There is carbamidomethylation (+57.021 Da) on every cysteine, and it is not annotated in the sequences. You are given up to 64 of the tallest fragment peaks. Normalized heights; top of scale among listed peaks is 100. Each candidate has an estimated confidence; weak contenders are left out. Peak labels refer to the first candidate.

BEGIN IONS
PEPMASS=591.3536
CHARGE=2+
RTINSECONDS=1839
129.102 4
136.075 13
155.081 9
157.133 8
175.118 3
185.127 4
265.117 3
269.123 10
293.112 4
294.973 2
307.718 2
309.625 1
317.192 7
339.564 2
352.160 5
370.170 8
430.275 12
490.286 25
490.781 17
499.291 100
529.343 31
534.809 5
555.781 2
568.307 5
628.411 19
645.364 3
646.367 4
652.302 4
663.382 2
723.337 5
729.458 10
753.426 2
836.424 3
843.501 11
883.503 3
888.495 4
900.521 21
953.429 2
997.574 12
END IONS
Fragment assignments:
175.118,y1 +R
317.192,y3 +AA
430.275,y4 +L
529.343,y5 +V
628.411,y6 +V
729.458,y7 +T
843.501,y8 +N
900.521,y9 +G
997.574,y10 +P
499.291,y10^2+
534.809,y11^2+ +A
185.127,b2 +LA
883.503,y9-17
490.286,y10-18^2+
490.781,y10-17^2+
157.133,a2
155.081,PG internal
269.123,PGN internal
370.170,PGNT internal
568.307,PGNTVV internal
Top candidate: LAPGNTVVLAAR
Est. probability: 0.99
Other candidates: none close
Theoretical neutral mass: 1180.6928 Da
Backbone bonds with an ion: 10 of 11
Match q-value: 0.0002
Neutral mass: 1180.693 Da

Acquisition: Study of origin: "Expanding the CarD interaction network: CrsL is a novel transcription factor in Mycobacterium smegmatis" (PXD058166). The origin of the sample is Mycolicibacterium smegmatis. Recorded for this sample: material: cells; genotype: CarD-FLAG; treatment: anhydrotetracycline induction; dose: 1 ng/mL anhydrotetracycline; time: stationary phase (24 h); medium: Middlebrook 7H9 with 0.2% glycerol and 0.05% Tween 80; extract: anti-FLAG immunoprecipitation eluate. Proteolysis: trypsin. Peptides were fragmented with HCD and the spectra were recorded on Orbitrap Fusion Lumos.